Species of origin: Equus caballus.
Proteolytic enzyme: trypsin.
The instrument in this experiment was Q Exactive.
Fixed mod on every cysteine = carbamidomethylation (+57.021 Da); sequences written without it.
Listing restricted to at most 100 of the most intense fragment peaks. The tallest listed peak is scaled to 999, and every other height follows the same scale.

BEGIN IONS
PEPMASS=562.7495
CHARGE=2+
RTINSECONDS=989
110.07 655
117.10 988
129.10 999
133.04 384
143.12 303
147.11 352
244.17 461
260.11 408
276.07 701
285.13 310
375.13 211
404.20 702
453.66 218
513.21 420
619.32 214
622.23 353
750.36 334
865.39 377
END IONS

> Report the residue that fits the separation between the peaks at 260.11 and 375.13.
Delta = 115.02; match: aspartate (D) (residue mass 115.03).

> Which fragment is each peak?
[(147.11, "y1 +K"), (244.17, "y2 +P"), (404.20, "y3 +C"), (619.32, "y5 +SK"), (750.36, "y6 +M"), (865.39, "y7 +D"), (513.21, "y8^2+ +C"), (260.11, "b2 +VC"), (375.13, "b3 +D"), (129.10, "y1-H2O"), (276.07, "internal-CD"), (133.04, "imm C(cam)")]

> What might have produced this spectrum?
VCDMSKCPK
Confidence in the match: 99%

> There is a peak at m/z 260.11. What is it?
The identity of the m/z 260.11 peak is b2: the first 2 residues (VC), charge 1+.

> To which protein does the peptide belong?
Immunoglobulin gamma 1 heavy chain constant region (IGHC1, Q95M34), residues 108 to 116 (other genes whose proteins hold it: 1).

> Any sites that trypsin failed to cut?
Missed cleavages: 1; C-terminal to K6.

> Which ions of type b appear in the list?
b2 and b3.